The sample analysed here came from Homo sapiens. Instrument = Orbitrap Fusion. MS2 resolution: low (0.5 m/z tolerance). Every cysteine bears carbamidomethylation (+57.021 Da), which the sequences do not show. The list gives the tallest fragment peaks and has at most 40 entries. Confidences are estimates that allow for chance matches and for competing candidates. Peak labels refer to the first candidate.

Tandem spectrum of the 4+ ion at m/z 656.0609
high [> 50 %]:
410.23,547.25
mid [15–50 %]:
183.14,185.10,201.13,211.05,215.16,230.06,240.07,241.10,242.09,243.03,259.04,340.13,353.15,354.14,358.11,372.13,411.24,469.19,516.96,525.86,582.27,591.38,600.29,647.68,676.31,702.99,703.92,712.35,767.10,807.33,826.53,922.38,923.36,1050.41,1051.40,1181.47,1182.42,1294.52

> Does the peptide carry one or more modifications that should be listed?
Yep: a heavy SILAC label on R21.

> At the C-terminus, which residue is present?
R, that is, arginine.

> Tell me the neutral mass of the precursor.
M = (m/z − 1.00728) × 4 = 2620.214 Da.

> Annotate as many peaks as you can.
185.10 y1 +R(+10), 410.23 y3 +PQ, 547.25 y4 +H, 676.31 y5 +E, 807.33 y6 +M, 922.38 y7 +D, 1050.41 y8 +Q, 525.86 y8 2+, 1181.47 y9 +M, 1294.52 y10 +L, 647.68 y10 2+, 826.53 y13 2+ +TQQ, 358.11 b3 +EVE, 600.29 b5 +EL, 702.99 y11-H2O 2+, 211.05 b2-H2O, 340.13 b3-H2O, 469.19 b4-H2O, 582.27 b5-H2O, 201.13 a2, 591.38 b10-H2O 2+ or y9 2+, 411.24 y3 13C, 923.36 y7 13C, 1051.40 y8 13C, 1182.42 y9 13C

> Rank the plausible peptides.
EVEELEQLTQQLMQDMEHPQR(+10) (prob. 99%)

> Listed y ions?
y1, y3, y4, y5, y6, y7, y8, y9, y10 and y13.

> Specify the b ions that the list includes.
b3 and b5.